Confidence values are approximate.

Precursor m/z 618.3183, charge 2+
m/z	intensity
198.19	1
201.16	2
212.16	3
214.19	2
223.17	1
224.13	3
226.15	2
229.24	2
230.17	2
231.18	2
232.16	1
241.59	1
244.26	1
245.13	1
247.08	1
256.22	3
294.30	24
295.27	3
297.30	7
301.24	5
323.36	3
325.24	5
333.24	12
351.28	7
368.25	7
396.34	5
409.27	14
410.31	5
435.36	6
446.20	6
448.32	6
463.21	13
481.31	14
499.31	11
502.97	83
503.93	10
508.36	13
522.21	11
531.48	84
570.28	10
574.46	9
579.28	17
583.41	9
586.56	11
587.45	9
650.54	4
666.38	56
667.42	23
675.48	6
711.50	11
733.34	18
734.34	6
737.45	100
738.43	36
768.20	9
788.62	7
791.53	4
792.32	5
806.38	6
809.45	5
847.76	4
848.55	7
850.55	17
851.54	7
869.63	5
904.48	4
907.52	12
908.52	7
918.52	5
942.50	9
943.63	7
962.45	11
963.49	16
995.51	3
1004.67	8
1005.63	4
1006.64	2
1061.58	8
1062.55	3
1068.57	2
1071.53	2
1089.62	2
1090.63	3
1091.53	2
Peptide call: SSGPGLASAVDFK (99%)
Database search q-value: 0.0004
Species: Homo sapiens
Precursor neutral mass: 1234.622 Da
Residues the ladder does not order: none
Explained peaks:
294.30  y2
409.27  y3
508.36  y4
579.28  y5
666.38  y6
737.45  y7
850.55  y8
907.52  y9
1004.67  y10
502.97  y10^2
1061.58  y11
531.48  y11^2
499.31  b6
570.28  b7
942.50  b11
1089.62  b12
214.19  b3-18
368.25  b5-18
481.31  b6-18
809.45  b10-18
1071.53  b12-18
301.24  a4
410.31  y3 13C
667.42  y6 13C
738.43  y7 13C
851.54  y8 13C
908.52  y9 13C
943.63  b11 13C
1005.63  y10 13C
1062.55  y11 13C

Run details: The sample under study is from Homo sapiens. The sample: strain: MDA-MB-231; material: cells; extract: avidin pulldown of biotinylated proteins. The digestion used trypsin. The data come from LTQ Orbitrap Velos. Fragment tolerance: 0.5 m/z.